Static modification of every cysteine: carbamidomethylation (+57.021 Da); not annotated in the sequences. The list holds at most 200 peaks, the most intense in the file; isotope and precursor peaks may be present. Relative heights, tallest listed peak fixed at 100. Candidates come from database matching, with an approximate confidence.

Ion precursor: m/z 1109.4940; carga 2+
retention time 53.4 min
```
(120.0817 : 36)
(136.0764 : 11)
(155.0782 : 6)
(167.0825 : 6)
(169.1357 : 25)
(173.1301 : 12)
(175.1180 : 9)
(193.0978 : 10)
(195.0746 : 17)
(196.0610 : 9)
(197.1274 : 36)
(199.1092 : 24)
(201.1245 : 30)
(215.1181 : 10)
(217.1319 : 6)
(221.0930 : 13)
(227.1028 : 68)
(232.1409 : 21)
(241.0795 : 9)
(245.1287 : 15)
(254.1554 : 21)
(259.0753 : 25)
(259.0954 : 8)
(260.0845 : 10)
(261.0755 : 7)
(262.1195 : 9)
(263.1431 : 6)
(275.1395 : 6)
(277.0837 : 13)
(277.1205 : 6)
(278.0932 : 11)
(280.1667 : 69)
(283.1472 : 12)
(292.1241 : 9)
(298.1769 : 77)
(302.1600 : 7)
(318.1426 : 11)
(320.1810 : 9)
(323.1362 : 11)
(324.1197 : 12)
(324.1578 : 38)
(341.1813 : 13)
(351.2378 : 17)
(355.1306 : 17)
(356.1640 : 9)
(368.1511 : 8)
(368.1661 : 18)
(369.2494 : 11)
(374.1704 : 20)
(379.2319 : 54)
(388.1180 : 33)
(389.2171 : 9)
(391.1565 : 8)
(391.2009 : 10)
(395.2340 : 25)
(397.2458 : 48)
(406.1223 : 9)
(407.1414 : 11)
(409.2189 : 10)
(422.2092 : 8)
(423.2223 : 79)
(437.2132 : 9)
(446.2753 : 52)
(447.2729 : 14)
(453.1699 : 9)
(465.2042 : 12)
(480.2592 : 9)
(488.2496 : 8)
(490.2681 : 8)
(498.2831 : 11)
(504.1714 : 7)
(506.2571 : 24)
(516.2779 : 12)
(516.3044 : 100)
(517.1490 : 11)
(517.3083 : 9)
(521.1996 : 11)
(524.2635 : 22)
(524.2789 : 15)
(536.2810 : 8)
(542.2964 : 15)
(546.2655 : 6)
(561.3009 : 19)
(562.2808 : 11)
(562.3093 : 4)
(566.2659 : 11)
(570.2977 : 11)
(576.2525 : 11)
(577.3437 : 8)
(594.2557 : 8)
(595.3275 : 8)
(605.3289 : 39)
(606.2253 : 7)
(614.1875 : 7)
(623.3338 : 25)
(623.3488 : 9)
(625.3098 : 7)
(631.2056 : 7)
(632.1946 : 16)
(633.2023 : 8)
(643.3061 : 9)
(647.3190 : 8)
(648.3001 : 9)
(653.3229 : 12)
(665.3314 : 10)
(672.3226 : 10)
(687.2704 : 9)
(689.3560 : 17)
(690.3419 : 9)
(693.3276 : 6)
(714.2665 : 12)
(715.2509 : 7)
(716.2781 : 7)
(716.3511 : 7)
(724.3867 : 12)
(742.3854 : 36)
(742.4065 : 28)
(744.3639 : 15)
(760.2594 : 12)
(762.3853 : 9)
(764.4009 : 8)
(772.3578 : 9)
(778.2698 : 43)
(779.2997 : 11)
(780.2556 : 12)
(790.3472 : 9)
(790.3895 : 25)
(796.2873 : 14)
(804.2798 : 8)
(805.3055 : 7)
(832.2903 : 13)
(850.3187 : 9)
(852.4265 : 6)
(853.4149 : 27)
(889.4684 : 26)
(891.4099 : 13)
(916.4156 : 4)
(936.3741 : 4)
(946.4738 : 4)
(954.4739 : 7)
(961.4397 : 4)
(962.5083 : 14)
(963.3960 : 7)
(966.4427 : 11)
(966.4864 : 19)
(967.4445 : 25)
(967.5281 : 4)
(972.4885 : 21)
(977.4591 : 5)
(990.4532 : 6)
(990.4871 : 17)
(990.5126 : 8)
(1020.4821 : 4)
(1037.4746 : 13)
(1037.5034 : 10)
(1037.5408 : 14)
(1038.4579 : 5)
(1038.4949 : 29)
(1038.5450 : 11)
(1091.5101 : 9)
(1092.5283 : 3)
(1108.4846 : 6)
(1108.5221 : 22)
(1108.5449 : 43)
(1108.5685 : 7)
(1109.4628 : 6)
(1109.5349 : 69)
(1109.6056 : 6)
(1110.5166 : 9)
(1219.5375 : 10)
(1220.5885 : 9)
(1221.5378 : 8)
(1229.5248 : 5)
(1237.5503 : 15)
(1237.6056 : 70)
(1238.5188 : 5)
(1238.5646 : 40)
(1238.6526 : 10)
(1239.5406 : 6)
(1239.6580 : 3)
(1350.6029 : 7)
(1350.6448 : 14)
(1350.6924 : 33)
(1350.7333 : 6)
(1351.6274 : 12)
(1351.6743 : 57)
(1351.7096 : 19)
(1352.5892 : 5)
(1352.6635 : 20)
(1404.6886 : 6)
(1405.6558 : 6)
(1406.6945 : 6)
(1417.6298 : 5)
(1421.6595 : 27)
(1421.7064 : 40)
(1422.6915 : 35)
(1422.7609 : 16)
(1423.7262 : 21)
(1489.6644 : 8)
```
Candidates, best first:
1) EM(+15.99)EENFALEAANYEDTIGR (prob. 0.99)
PTMs: oxidation on M2 | Bonds covered: 13 of 18 | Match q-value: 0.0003 | Stretches of unproven order: E1-M2, E4-F6, E9-A10, T16-I17
Peak identities: 120.08 Imm-F, 136.08 Imm-Y, 175.12 y1, 215.12 y2-NH3, 232.14 y2, 259.08 b2-H2O, 277.08 b2, 388.12 b3-H2O, 406.12 b3, 446.28 y4, 546.27 y10-H2O++, 561.30 y5, 562.31 y5 iso1, 631.21 b5-H2O, 632.19 b5-NH3, 633.20 b5-NH3 iso1, 672.32 y6-H2O, 690.34 y6, 778.27 b6-H2O, 796.29 b6, 853.41 y7, 963.40 b8-NH3, 967.44 y8, 1020.48 y9-H2O, 1038.49 y9, 1091.51 y10-H2O, 1221.54 y11-NH3, 1238.56 y11, 1351.63 y12, 1404.69 y13-H2O, 1405.66 y13-NH3, 1422.69 y13

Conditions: The sample under study is from Mus musculus. The sample: material: testis; genotype: pAcr-EGFP transgenic; extract: anti-GFP immunoprecipitation. Digestion: trypsin. Note that the instrument was TripleTOF 5600.